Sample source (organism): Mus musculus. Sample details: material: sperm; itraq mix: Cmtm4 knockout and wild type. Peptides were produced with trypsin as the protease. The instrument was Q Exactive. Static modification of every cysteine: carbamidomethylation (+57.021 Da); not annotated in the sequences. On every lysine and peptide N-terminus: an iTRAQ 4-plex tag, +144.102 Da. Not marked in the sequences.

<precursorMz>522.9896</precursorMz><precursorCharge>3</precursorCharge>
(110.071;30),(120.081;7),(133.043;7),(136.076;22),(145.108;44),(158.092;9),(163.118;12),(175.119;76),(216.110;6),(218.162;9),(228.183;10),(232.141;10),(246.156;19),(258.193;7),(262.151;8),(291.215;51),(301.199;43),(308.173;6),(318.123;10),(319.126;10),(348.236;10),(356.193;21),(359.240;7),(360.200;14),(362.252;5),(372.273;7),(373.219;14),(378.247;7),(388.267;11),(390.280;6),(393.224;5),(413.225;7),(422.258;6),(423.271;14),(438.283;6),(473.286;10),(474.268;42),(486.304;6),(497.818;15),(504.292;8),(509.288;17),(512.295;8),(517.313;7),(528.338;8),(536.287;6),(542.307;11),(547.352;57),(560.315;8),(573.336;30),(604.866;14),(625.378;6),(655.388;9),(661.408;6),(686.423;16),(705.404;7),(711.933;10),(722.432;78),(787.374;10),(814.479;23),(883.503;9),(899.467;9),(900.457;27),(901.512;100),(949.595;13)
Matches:
  TLN(deam)VKPLVTHR [0.99]
Chemical formula: C65[13C]6H123N19[15N]2O18
Theoretical neutral mass: 1565.9497 Da
Mass error: -1.7 ppm
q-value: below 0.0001
Precursor neutral mass: 1565.947 Da
Order not shown by the fragments: T9-H10
Assigned peaks: imm H 110.071, cleaved tag 145.108, y1-NH3 158.092, y1 175.119, a1 218.162, b1 246.156, b2 359.240, internal-VK 372.273, y3 413.225, b5^2 423.271, b3 474.268, y7^2 497.818, y4 512.295, parent-NH3^3 517.313, b7^2 528.338, y8^2 547.352, b4 573.336, y9^2 604.866, y5 625.378, y10^2 661.408, y6-NH3 705.404, y6 722.432